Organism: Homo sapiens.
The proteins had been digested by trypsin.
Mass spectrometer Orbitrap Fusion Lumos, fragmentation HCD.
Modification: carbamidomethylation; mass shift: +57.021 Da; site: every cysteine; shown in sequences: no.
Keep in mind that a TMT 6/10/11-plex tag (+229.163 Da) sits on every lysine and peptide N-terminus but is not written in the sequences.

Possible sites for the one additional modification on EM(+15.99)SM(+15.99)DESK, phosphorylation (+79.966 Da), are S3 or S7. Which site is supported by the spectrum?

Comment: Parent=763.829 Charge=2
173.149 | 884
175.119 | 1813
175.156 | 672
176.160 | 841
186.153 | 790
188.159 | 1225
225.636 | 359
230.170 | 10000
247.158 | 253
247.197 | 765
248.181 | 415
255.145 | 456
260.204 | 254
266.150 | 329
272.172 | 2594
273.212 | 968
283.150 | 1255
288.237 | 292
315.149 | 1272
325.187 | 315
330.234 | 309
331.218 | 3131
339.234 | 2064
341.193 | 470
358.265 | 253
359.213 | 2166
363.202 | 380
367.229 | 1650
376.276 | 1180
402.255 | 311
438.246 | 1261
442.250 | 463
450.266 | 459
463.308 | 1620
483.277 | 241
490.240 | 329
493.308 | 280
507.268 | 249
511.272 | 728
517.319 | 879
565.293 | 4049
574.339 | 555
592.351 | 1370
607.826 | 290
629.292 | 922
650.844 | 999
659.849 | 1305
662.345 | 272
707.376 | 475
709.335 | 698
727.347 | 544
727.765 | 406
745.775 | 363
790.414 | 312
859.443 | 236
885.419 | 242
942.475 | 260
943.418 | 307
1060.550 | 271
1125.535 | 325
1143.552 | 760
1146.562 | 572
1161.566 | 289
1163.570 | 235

With the modification at S3, the peptide reads EM(+15.99)S(+79.97)M(+15.99)DESK. Fits S3, not S7: y(2) at 463.308, y(3) at 592.351 and y(4) at 707.376.

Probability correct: 0.99
Fragment matches:
230.170  cleaved tag
331.218  a(1)
358.265  y(1)-H2O
359.213  b(1)
376.276  y(1)
442.250  b(2)-CH4SO
463.308  y(2)
574.339  y(3)-H2O
592.351  y(3)
707.376  y(4)
790.414  y(5)-CH4SO